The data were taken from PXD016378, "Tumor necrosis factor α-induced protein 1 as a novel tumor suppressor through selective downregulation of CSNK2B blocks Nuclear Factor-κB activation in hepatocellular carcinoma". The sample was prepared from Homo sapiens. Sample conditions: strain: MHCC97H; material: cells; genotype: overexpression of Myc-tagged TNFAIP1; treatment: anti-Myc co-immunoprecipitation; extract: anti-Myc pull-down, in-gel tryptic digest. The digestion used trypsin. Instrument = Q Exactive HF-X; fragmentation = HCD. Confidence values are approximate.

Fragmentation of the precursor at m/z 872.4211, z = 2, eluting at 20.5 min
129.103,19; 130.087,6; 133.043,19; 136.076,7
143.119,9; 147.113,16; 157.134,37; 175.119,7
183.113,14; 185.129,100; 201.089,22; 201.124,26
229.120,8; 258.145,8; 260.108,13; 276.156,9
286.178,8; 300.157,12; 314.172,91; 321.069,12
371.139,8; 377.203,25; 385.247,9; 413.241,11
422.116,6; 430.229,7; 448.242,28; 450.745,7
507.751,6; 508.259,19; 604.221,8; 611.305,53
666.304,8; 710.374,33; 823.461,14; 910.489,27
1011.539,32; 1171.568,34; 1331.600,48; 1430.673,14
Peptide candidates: {"IAEVC[Carbamidomethyl]C[Carbamidomethyl]TSIVYATEK": "50%", "LAEVC[Carbamidomethyl]C[Carbamidomethyl]TSIVYATEK": "50%"}
The I/L forms fit the peaks equally well.
Measured neutral mass: 1742.828 Da
Assigned peaks (first sequence): y1+ 147.11 | y2+ 276.16 | y3+ 377.20 | y4+ 448.24 | y5+ 611.31 | y6+ 710.37 | y7+ 823.46 | y8+ 910.49 | y9+ 1011.54 | y10+ 1171.57 | y11+ 1331.60 | y11++ 666.30 | y12+ 1430.67 | b2+ 185.13 | b3+ 314.17 | b4+ 413.24 | y1-H2O+ 129.10 | y1-NH3+ 130.09 | y2-H2O+ 258.15 | y4-H2O+ 430.23 | a2+ 157.13 | a3+ 286.18 | a4+ 385.25 | int. SI-H2O 183.11 | int. AE 201.09 | int. SI 201.12 | int. EV 229.12 | int. VC[Carbamidomethyl] 260.11 | int. AEV 300.16 | int. C[Carbamidomethyl]C[Carbamidomethyl] 321.07 | int. C[Carbamidomethyl]C[Carbamidomethyl]T 422.12 | imm(C(cam)) 133.04 | imm(Y) 136.08